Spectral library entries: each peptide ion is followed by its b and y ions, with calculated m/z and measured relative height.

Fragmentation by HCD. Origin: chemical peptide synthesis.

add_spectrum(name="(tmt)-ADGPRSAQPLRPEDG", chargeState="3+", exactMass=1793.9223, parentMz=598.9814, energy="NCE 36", mz=[191.066, 301.207, 320.109, 363.708, 392.203, 407.224, 416.234, 417.162, 442.743, 473.256, 506.772, 555.299, 570.308, 573.263, 611.841, 661.844, 686.347, 689.891, 690.355, 747.868, 783.400, 911.458, 982.495, 1069.527], intensity=[3, 4, 1, 9, 4, 2, 74, 14, 4, 10, 24, 4, 1, 2, 10, 5, 2, 2, 100, 2, 30, 2, 3, 5], label=["y2", "b1", "y3", "b5^2+", "y7^2+", "b6^2+", "b2", "y4", "b7^2+", "b3", "b8^2+", "b9^2+", "b4", "y5", "b10^2+", "y12^2+", "y6", "b11^2+", "y13^2+", "y14^2+", "y7", "y8", "y9", "y10"])

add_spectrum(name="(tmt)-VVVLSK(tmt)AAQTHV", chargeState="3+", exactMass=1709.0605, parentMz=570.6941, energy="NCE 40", mz=[118.086, 255.145, 329.239, 356.193, 428.307, 484.251, 527.375, 542.878, 555.289, 578.397, 592.353, 613.915, 626.326, 640.460, 641.888, 677.945, 691.422, 727.492, 728.469, 1183.700, 1282.768], intensity=[1, 79, 47, 17, 42, 1, 48, 59, 2, 77, 1, 93, 1, 18, 2, 100, 2, 6, 36, 2, 2], label=["y1", "y2", "b1", "y3", "b2", "y4", "b3", "b6^2+", "y5", "b7^2+", "y9^2+", "b8^2+", "y6", "b4", "y10^2+", "b9^2+", "y11^2+", "b5", "b10^2+", "y9", "y10"])

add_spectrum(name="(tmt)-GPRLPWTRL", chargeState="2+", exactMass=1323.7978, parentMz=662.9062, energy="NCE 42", mz=[287.192, 288.203, 327.218, 375.745, 389.251, 468.784, 519.308, 519.814, 540.346, 597.359, 653.430, 672.383, 785.467, 936.562], intensity=[75, 25, 12, 12, 18, 18, 38, 25, 50, 100, 12, 80, 25, 12], label=["b1", "y2", "b4^2+", "b5^2+", "y3", "b6^2+", "b7^2+", "y8^2+", "b3", "b8^2+", "b4", "y5", "y6", "b6"])

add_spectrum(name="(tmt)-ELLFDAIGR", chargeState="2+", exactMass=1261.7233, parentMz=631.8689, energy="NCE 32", mz=[175.119, 232.140, 345.224, 359.213, 416.262, 472.297, 531.289, 585.381, 678.357, 732.449, 791.441, 847.476, 904.525, 918.513, 1031.597, 1088.619], intensity=[20, 5, 2, 26, 100, 18, 4, 24, 10, 7, 12, 89, 18, 31, 11, 8], label=["y1", "y2", "y3", "b1", "y4", "b2", "y5", "b3", "y6", "b4", "y7", "b5", "y8", "b6", "b7", "b8"])

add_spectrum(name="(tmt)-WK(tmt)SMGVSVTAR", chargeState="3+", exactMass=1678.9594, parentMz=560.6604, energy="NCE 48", mz=[175.119, 246.156, 347.204, 387.257, 416.250, 430.773, 446.272, 496.294, 524.804, 533.304, 574.339, 617.855, 632.373, 632.866, 689.394, 820.435, 907.467], intensity=[100, 13, 6, 6, 18, 15, 8, 16, 58, 12, 25, 19, 4, 4, 15, 11, 14], label=["y1", "y2", "y3", "b2^2+", "b1", "b3^2+", "y4", "b4^2+", "b5^2+", "y5", "b6^2+", "b7^2+", "y6", "y10^2+", "y7", "y8", "y9"])

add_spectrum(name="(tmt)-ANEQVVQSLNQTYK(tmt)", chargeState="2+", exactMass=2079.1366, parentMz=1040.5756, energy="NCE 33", mz=[301.207, 376.276, 415.250, 539.339, 544.293, 640.387, 672.351, 768.445, 771.420, 870.488, 882.488, 995.572, 998.547, 1082.604, 1085.579, 1198.663, 1210.663, 1309.731, 1312.706, 1408.800, 1440.764, 1536.858, 1541.812, 1704.875, 1779.944], intensity=[33, 76, 29, 50, 56, 45, 96, 22, 100, 79, 45, 22, 49, 49, 23, 14, 44, 47, 13, 16, 11, 9, 5, 3, 3], label=["b1", "y1", "b2", "y2", "b3", "y3", "b4", "y4", "b5", "b6", "y5", "y6", "b7", "y7", "b8", "b9", "y8", "y9", "b10", "y10", "b11", "y11", "b12", "b13", "y13"])

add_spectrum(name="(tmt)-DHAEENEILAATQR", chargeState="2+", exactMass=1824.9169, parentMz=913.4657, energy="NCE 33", mz=[175.119, 303.178, 345.197, 404.225, 475.262, 482.256, 527.736, 546.299, 553.293, 584.278, 640.820, 659.383, 676.338, 682.336, 741.371, 762.381, 772.468, 811.378, 826.410, 901.510, 925.421, 1015.553, 1054.464, 1144.596, 1167.548, 1273.638, 1280.632, 1344.675, 1351.669, 1422.706, 1481.734], intensity=[34, 9, 100, 12, 12, 46, 56, 17, 31, 30, 14, 18, 9, 21, 17, 2, 20, 17, 2, 7, 9, 20, 24, 18, 15, 18, 10, 20, 8, 3, 28], label=["y1", "y2", "b1", "y3", "y4", "b2", "b7^2+", "y5", "b3", "b8^2+", "b9^2+", "y6", "b10^2+", "b4", "y13^2+", "b12^2+", "y7", "b5", "b13^2+", "y8", "b6", "y9", "b7", "y10", "b8", "y11", "b9", "y12", "b10", "b11", "y13"])

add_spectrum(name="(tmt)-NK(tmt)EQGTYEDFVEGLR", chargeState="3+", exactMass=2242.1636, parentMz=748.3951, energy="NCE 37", mz=[175.119, 288.203, 344.213, 345.224, 351.239, 415.760, 474.267, 479.790, 508.300, 558.824, 573.336, 640.356, 701.471, 704.877, 720.404, 762.391, 830.514, 835.431, 835.925, 885.459, 949.980, 950.486, 958.572, 964.473, 978.491, 1015.594, 1035.033, 1116.641, 1127.537, 1228.584, 1285.606, 1413.664, 1523.774, 1542.707], intensity=[36, 2, 10, 45, 7, 25, 8, 20, 14, 23, 7, 14, 1, 15, 52, 100, 3, 17, 27, 9, 8, 11, 2, 10, 5, 1, 14, 1, 9, 4, 10, 4, 1, 3], label=["y1", "y2", "b1", "y3", "b2^2+", "b3^2+", "y4", "b4^2+", "b5^2+", "b6^2+", "y5", "b7^2+", "b2", "b8^2+", "y6", "b9^2+", "b3", "y7", "b10^2+", "b11^2+", "b12^2+", "y14^2+", "b4", "y8", "b13^2+", "b5", "b14^2+", "b6", "y9", "y10", "y11", "y12", "b9", "y13"])

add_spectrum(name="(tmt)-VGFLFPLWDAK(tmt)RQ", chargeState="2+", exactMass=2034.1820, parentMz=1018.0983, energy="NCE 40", mz=[303.178, 329.239, 386.260, 533.328, 646.413, 731.473, 793.481, 846.500, 1032.579, 1242.716, 1389.784, 1502.868, 1706.958], intensity=[6, 34, 54, 100, 62, 75, 32, 9, 7, 29, 11, 6, 6], label=["y2", "b1", "b2", "b3", "b4", "y4", "b5", "y5", "y6", "y8", "y9", "y10", "y12"])

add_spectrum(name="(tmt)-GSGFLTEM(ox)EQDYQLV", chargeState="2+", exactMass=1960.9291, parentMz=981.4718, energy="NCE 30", mz=[118.086, 231.170, 287.192, 359.229, 374.224, 431.245, 578.314, 691.398, 792.445, 921.488, 1068.523, 1197.566, 1325.625, 1440.651, 1603.715], intensity=[8, 12, 5, 9, 7, 11, 47, 100, 62, 91, 37, 27, 13, 23, 6], label=["y1", "y2", "b1", "y3", "b2", "b3", "b4", "b5", "b6", "b7", "b8", "b9", "b10", "b11", "b12"])

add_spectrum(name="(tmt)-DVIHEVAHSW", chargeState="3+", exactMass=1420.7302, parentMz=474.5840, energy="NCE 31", mz=[205.097, 292.129, 345.197, 347.708, 412.229, 429.188, 433.201, 444.266, 461.763, 497.282, 500.225, 557.350, 565.811, 599.294, 609.327, 694.409, 728.336, 823.451, 865.395, 922.520, 993.557], intensity=[27, 29, 23, 30, 62, 9, 6, 66, 33, 39, 4, 100, 6, 7, 6, 11, 8, 15, 3, 15, 22], label=["y1", "y2", "b1", "b4^2+", "b5^2+", "y3", "y7^2+", "b2", "b6^2+", "b7^2+", "y4", "b3", "b8^2+", "y5", "b9^2+", "b4", "y6", "b5", "y7", "b6", "b7"])

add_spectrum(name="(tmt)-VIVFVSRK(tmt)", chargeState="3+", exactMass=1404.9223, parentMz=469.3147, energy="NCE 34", mz=[266.692, 310.208, 329.239, 359.742, 376.276, 433.276, 442.323, 482.811, 515.834, 539.353, 541.391, 619.409, 688.460, 718.477, 787.528, 865.546, 874.560, 964.614, 1077.698], intensity=[7, 9, 43, 7, 71, 10, 54, 25, 32, 75, 100, 4, 67, 1, 10, 6, 3, 3, 3], label=["y2^2+", "y3^2+", "b1", "y4^2+", "y1", "y5^2+", "b2", "y6^2+", "b7^2+", "y7^2+", "b3", "y3", "b4", "y4", "b5", "y5", "b6", "y6", "y7"])